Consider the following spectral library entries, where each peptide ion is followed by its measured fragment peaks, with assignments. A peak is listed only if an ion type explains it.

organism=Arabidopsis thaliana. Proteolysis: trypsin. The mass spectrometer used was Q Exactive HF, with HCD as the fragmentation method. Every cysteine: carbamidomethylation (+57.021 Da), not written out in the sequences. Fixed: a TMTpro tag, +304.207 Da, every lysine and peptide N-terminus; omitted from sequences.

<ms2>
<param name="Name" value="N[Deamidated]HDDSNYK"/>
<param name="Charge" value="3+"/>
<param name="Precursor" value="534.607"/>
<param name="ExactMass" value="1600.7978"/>
<mz_values>110.072 136.076 270.147 279.154 305.214 336.668 385.174 394.181 420.241 428.690 437.696 451.320 557.301 614.384 912.475</mz_values>
<intensity_values>33 19 5 24 26 13 4 28 28 5 6 100 7 12 12</intensity_values>
<ann>"imm(H)" "imm(Y)" "b2-18^2" "b2^2" "whole tag" "b3^2" "b4-18^2" "b4^2" "b1" "b5-18^2" "b5^2" "y1" "b2" "y2" "y5-18"</ann>
</ms2>
Assignment confidence: firm